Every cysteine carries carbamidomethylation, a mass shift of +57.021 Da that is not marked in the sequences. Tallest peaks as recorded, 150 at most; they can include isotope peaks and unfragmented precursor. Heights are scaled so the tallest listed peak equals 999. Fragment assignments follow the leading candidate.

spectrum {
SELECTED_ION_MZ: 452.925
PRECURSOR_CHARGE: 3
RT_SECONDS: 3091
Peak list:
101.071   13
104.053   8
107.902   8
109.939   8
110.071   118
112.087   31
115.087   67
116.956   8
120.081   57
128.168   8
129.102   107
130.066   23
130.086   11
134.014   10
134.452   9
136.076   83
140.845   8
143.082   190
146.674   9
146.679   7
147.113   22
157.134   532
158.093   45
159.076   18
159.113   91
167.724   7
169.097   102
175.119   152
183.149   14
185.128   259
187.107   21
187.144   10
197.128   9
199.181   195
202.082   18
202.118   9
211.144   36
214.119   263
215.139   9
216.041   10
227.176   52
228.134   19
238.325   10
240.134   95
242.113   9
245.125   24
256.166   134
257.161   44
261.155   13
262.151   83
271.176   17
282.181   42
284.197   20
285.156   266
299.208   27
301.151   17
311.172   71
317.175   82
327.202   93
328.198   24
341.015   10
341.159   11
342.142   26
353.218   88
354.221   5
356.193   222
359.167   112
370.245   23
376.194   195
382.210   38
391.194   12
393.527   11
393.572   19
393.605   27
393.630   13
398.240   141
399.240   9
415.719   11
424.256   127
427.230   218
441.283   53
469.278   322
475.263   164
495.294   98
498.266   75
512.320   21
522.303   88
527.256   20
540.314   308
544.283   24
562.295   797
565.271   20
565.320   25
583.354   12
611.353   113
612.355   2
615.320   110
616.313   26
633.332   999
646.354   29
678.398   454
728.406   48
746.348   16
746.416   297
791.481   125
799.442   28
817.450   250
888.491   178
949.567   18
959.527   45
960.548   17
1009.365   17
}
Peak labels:
- 112.09: imm R-NH3
- 115.09: internal AA-CO
- 143.08: internal AA
- 157.13: a2+
- 158.09: y1-NH3+
- 159.08: internal AS
- 159.11: internal SV-CO
- 169.10: internal SV-H2O
- 175.12: y1+
- 185.13: b2+
- 187.11: internal SV
- 202.08: internal NS
- 214.12: internal VN
- 245.13: y2-NH3+
- 256.17: b3+
- 262.15: y2+
- 285.16: internal AAAA
- 299.21: a4+
- 301.15: internal SVN
- 327.20: b4+
- 359.17: y3-NH3+
- 370.25: a5+
- 376.19: y3+
- 398.24: b5+
- 399.24: b5+ iso1
- 441.28: a6+
- 469.28: b6+
- 475.26: y4+
- 512.32: a7+
- 522.30: b7-H2O+
- 540.31: b7+
- 544.28: y5-H2O+
- 562.30: y5+
- 583.35: a8+
- 611.35: b8+
- 612.36: b8+ iso1
- 615.32: y6-H2O+
- 633.33: y6+
- 728.41: y7-H2O+
- 746.42: y7+
- 799.44: y8-H2O+
- 817.45: y8+
- 888.49: y9+
- 959.53: y10+
Putative IDs:
1) ALAAAAAALASVNSR (99%)
Elemental formula: C57H101N19O19
Calculated mass: 1355.7521 Da
Matched intensity: 69%
Protein match: Putative wd-repeat protein (A0A3Q0KRS2)
Location: 771-785
Organism: Schistosoma mansoni
Measured neutral mass: 1355.753 Da

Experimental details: The sample was sourced from Schistosoma mansoni. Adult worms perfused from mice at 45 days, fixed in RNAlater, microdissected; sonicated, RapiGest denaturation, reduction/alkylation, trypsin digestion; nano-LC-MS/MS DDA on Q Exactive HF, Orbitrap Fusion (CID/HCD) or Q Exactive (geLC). Sample details: material: esophageal fragment; time: adult, 45 days after mouse infection. For digestion, trypsin was used.